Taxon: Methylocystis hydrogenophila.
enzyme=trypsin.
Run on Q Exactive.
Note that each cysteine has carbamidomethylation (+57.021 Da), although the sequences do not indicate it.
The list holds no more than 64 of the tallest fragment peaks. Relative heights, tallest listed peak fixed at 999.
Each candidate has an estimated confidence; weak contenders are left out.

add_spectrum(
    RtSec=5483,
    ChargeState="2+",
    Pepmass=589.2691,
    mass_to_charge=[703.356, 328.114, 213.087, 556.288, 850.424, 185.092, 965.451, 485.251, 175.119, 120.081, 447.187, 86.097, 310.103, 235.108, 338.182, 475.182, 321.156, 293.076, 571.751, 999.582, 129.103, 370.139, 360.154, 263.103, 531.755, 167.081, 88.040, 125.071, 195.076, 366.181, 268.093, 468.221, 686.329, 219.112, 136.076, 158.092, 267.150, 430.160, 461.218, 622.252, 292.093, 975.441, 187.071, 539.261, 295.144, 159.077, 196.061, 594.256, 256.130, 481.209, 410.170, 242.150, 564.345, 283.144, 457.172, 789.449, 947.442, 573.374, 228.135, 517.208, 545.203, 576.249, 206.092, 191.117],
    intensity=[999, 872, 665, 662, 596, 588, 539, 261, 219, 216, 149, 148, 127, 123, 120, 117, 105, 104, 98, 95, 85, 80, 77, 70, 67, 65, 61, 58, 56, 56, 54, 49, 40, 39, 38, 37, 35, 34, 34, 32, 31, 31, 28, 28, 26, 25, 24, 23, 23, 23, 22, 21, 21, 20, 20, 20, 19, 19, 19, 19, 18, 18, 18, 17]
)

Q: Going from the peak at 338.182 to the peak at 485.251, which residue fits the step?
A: The gap is 147.069, which matches phenylalanine (F), residue mass 147.068.

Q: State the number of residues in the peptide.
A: Number of residues: 9.

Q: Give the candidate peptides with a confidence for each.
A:
1) DPDFFAFYR: almost certain

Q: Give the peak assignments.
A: 88.04 is a1 | 120.08 is F immonium | 136.08 is Y immonium | 158.09 is y1-NH3 | 175.12 is y1 | 185.09 is a2 | 191.12 is int FA-CO | 195.08 is b2-H2O | 213.09 is b2 | 219.11 is int FA | 235.11 is int DF-CO | 263.10 is int DF | 267.15 is int FF-CO | 295.14 is int FF | 310.10 is b3-H2O | 321.16 is y2-NH3 | 328.11 is b3 | 338.18 is y2 | 360.15 is int PDF | 366.18 is int FFA | 410.17 is int DFF | 447.19 is a4 | 457.17 is b4-H2O | 468.22 is y3-NH3 | 475.18 is b4 | 481.21 is int DFFA | 485.25 is y3 | 531.76 is y8++ | 539.26 is y4-NH3 | 556.29 is y4 | 594.26 is a5 | 622.25 is b5 | 686.33 is y5-NH3 | 703.36 is y5 | 850.42 is y6 | 947.44 is y7-H2O | 965.45 is y7

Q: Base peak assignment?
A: m/z 703.356 represents y5, namely the last 5 residues (FAFYR), charge 1+.